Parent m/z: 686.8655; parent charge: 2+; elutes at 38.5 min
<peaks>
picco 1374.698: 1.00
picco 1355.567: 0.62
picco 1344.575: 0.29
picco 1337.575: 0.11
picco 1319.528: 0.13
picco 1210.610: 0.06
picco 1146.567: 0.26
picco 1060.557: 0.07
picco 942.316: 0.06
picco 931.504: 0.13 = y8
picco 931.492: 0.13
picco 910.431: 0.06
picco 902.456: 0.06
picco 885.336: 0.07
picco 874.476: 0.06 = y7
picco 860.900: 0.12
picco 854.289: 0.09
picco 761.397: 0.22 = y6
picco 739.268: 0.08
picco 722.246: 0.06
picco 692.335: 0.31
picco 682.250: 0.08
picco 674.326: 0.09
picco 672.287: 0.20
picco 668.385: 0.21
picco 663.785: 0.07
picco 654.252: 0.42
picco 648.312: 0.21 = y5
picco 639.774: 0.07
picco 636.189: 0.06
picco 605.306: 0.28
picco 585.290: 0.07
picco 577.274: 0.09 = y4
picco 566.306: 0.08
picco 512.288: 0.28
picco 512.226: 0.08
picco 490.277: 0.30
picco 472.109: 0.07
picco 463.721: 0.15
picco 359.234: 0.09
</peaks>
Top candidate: LEAQGLLASEWR (0.90)
Theoretical neutral mass: 1371.7147 Da
Precursor error: +1.3 ppm
Protein's organism: Caulobacter vibrioides
Neutral mass: 1371.716 Da
Residues whose order the peaks leave open: L1-Q4, S9-R12

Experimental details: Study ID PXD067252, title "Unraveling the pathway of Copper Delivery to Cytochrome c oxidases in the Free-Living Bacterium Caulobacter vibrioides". Organism: Caulobacter vibrioides NA1000. Washed cell pellets lysed by pressure disruption with 0.01% SDS; FASP with DTT/iodoacetamide and overnight trypsin digestion; nanoElute C18 25 cm nano-LC coupled to timsTOF Pro, DDA-PASEF, Mascot search. Digestion: trypsin. The measurements were made on timsTOF Pro.